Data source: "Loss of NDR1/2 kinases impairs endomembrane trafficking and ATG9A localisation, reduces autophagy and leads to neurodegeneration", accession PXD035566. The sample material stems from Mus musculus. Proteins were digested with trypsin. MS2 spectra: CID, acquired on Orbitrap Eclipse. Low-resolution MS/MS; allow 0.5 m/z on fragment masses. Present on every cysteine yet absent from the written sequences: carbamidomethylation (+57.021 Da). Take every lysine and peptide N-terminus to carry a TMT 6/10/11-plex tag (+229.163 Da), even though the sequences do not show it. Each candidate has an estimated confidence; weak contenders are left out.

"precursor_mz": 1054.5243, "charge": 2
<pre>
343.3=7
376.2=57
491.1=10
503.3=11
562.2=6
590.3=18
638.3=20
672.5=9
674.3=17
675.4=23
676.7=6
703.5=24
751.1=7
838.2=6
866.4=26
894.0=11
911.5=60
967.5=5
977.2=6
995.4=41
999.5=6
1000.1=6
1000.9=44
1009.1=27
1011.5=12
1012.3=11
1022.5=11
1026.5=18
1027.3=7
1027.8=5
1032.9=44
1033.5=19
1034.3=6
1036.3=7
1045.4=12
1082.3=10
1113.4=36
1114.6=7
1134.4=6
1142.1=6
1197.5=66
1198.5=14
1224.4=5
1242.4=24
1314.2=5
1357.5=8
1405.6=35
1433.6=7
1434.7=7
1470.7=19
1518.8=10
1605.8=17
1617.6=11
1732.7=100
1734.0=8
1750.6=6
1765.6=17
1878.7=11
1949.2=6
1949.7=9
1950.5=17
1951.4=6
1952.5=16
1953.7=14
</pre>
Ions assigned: 343.3 b1, 376.2 y1, 491.1 y2, 503.3 b2, 562.2 a3, 590.3 b3, 638.3 y3, 675.4 a4, 703.5 b4 or y9 2+, 838.2 a5, 866.4 b5, 911.5 y5, 967.5 a6, 995.4 b6, 1026.5 y6, 1027.3 y6 isotope, 1045.4 prec-H2O 2+, 1082.3 b7, 1113.4 y7, 1197.5 b8, 1198.5 b8 isotope, 1224.4 y8-H2O, 1242.4 y8, 1357.5 b9, 1405.6 y9, 1470.7 b10, 1518.8 y10, 1605.8 y11, 1617.6 b11, 1732.7 b12, 1765.6 y12
Interpretation: LCSLYESDCIFDK
Posterior probability: 99%
PTMs: only the fixed ones
Elemental formula: C87[13C]8H148N18[15N]2O29S2
Bonds covered: 12 of 12
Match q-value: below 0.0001
From protein: Serine/threonine-protein phosphatase 2A 55 kDa regulatory subunit B gamma isoform (Ppp2r2c, Q8BG02)
Order not shown by the fragments: none